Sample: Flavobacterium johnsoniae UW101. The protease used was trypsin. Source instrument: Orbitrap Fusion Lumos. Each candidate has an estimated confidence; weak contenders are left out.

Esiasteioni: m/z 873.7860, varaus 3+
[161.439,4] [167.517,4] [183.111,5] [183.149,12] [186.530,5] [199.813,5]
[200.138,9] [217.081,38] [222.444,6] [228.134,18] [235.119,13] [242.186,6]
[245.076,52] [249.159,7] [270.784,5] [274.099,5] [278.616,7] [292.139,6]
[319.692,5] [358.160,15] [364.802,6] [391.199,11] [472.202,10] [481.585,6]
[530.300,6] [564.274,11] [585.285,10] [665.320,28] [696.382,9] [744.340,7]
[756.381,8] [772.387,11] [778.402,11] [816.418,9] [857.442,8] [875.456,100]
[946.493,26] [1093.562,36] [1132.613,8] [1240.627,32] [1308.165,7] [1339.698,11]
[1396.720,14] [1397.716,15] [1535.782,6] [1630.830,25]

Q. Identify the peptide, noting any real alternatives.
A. DELNLYLKPHGVFFAPITSTSNR - very strong

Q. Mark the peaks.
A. [(564.274, "y5"), (665.320, "y6"), (778.402, "y7"), (875.456, "y8"), (946.493, "y9"), (1093.562, "y10"), (1240.627, "y11"), (1339.698, "y12"), (1396.720, "y13"), (1630.830, "y15"), (245.076, "b2"), (358.160, "b3"), (472.202, "b4"), (585.285, "b5"), (857.442, "y8-H2O"), (217.081, "a2"), (200.138, "int LN-CO"), (228.134, "int LN"), (235.119, "int PH"), (242.186, "int LK"), (292.139, "int PHG"), (391.199, "int NLY"), (1397.716, "y13 iso1")]

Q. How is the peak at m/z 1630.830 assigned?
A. Assignment for m/z 1630.830: y15, i.e. the last 15 residues (PHGVFFAPITSTSNR), charge 1+.

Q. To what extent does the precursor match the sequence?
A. That is an error of -5.0 ppm, since the calculated m/z is 873.7904.